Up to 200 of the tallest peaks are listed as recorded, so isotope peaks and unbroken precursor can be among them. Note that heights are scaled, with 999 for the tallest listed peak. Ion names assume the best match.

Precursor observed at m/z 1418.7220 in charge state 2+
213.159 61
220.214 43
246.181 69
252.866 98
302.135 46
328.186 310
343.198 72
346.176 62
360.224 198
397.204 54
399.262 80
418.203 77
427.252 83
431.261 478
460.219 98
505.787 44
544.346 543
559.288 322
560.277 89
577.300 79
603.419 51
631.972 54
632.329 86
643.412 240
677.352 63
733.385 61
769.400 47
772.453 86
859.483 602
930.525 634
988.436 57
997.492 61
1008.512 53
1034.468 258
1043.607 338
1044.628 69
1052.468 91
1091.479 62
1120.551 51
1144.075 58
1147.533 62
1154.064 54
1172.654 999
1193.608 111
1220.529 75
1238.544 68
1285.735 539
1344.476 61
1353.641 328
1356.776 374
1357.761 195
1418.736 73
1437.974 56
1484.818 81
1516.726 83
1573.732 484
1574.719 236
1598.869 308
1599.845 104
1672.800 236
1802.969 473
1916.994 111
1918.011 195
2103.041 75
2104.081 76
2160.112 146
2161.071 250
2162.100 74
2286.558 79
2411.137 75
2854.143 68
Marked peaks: {"246.181": "y2 +VK", "360.224": "y3 +N", "431.261": "y4 +A", "544.346": "y5 +L", "643.412": "y6 +V", "772.453": "y7 +E", "859.483": "y8 +S", "930.525": "y9 +A", "1043.607": "y10 +L", "1172.654": "y11 +E", "1285.735": "y12 +I", "1356.776": "y13 +A", "1484.818": "y14 +Q", "1598.869": "y15 +N", "1802.969": "y17 +GF", "1916.994": "y18 +N", "2103.041": "y20 +GE", "2160.112": "y21 +G", "213.159": "b2 +LV", "328.186": "b3 +D", "427.252": "b4 +V", "677.352": "b6 +SY", "1034.468": "b10", "1091.479": "b11 +G", "1238.544": "b12 +F", "343.198": "y3-NH3", "1353.641": "y26-NH3++", "399.262": "a4", "302.135": "internal DVS", "1918.011": "y18 isotope"}
Call: LVDVSYGGENGFNQAIELASEVLANVK
Chance of being right: 99%
Monoisotopic mass: 2835.4291 Da
Cleavages seen: 22 of 26
From protein: Eukaryotic peptide chain release factor subunit 1 (NEMVEDRAFT_v1g185421, A7S428)
Organism: Nematostella vectensis
Neutral mass: 2835.429 Da
Order not shown by the fragments: L1-V2, S5-Y6, G8-E9, V26-K27

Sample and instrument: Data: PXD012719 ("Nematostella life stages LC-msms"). In terms of species, the sample is from Nematostella vectensis. The protease here was trypsin. Which instrument? Q Exactive. These are deconvoluted peaks, so an ion of higher charge, the precursor included, can appear at its 1+ m/z.